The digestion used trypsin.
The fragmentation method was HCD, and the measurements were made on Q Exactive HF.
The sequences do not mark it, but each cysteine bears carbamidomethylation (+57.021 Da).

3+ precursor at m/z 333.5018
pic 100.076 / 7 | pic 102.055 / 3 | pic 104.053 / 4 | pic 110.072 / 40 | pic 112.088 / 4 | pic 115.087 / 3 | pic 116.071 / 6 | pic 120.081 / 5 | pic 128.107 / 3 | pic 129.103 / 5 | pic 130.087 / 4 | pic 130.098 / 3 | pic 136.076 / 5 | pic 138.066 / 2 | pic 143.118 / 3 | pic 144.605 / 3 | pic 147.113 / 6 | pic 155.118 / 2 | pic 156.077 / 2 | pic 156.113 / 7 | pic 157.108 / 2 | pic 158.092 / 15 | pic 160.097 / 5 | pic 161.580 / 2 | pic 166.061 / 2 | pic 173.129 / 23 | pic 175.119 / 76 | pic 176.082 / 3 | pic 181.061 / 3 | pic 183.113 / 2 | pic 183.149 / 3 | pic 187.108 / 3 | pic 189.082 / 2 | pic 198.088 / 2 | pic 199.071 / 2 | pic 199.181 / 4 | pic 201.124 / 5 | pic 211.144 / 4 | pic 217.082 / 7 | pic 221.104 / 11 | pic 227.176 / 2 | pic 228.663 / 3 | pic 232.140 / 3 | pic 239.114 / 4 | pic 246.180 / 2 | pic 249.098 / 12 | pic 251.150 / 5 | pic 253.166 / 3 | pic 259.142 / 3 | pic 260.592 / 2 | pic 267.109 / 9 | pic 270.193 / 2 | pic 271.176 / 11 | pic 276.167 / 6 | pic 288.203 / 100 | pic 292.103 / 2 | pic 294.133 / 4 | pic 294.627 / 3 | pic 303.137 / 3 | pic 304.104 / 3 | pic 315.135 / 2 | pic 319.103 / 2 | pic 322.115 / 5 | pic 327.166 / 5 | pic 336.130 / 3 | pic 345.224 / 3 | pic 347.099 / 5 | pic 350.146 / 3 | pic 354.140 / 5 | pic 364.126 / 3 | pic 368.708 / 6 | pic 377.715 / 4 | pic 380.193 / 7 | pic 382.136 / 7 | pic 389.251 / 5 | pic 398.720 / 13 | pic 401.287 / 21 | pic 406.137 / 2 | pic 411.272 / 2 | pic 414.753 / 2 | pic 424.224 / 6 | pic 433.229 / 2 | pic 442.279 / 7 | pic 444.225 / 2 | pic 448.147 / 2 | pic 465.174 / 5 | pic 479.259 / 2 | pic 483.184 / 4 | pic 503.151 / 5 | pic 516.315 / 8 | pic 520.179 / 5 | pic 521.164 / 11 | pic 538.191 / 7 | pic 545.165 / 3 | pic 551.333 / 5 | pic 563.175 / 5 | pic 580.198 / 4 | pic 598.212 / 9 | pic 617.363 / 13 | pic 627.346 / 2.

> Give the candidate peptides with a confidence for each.
1. DEHTDLLR	0.99

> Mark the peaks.
- y2, 288.20
- y1, 175.12
- immonium H, 110.07
- y3, 401.29
- y1-NH3, 158.09
- y5, 617.36
- EH-H2O internal, 249.10
- HT-H2O internal, 221.10
- y2-NH3, 271.18
- EH internal, 267.11
- b5, 598.21
- y4, 516.32
- b3, 382.14
- a2, 217.08
- y6-H2O++, 368.71
- a3, 354.14
- b4-H2O, 465.17
- b5-H2O, 580.20
- y6++, 377.72
- LL-CO internal, 199.18
- immonium R-NH3, 112.09
- b4, 483.18
- HT internal, 239.11
- b3-H2O, 364.13
- immonium E, 102.06
- y2++, 144.61
- y7-H2O++, 433.23
- LL internal, 227.18
- y1-H2O, 157.11
- y2-H2O, 270.19

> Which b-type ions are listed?
b3, b4 and b5.

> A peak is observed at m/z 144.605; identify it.
It is y2++ at m/z 144.605: the last 2 residues (LR), charge 2+.

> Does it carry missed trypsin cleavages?
Count: 0.